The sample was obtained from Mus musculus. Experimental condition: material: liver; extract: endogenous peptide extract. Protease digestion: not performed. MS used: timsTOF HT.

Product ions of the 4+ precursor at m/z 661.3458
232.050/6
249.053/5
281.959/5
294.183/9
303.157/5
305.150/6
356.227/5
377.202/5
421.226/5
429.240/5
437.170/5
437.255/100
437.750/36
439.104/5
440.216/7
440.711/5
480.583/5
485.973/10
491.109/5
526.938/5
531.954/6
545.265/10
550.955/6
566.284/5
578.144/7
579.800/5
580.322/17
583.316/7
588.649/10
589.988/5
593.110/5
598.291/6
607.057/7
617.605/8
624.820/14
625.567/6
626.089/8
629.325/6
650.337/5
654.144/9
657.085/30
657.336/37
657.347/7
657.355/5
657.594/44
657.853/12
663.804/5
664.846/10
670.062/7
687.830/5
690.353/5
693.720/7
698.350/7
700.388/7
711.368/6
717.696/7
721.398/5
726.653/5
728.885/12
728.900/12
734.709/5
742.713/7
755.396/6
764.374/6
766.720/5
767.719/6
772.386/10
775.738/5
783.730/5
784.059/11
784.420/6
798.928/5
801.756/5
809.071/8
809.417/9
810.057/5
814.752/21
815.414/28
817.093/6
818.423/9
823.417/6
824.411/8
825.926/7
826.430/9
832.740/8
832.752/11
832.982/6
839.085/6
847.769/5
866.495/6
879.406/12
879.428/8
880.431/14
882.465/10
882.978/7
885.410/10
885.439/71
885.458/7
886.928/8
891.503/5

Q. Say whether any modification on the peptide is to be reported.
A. No, none.

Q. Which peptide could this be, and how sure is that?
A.
1) SLYRTEELGHPRSQDYRLFFK, 99%

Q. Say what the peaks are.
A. y2 294.18, y6^2 437.26, b7^2 440.22, b12^3 480.58, y12^3 531.95, y13^3 550.96, int YRLF 580.32, y14^3 588.65, precursor-NH3^4 657.09, precursor-NH3^4+i 657.34, b12-H2O^2 711.37, y11^2 728.89, b18^3 734.71, b19^3 783.73, b19^3+i 784.06, y19^3 814.75, y13^2 825.93, y13^2+i 826.43, b20^3 832.75, b7 879.43, y14^2 882.47, b15^2 885.44

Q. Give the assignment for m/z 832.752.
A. What appears at m/z 832.752 is b20^3, namely the first 20 residues (SLYRTEELGHPRSQDYRLFF), charge 3+.

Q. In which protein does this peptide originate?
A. Inorganic pyrophosphatase 2, mitochondrial (Ppa2, Q91VM9), residues 28 to 48.

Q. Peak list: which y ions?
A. y2, y6, y11, y12, y13, y14 and y19.

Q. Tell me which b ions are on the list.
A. b7, b12, b15, b18, b19 and b20.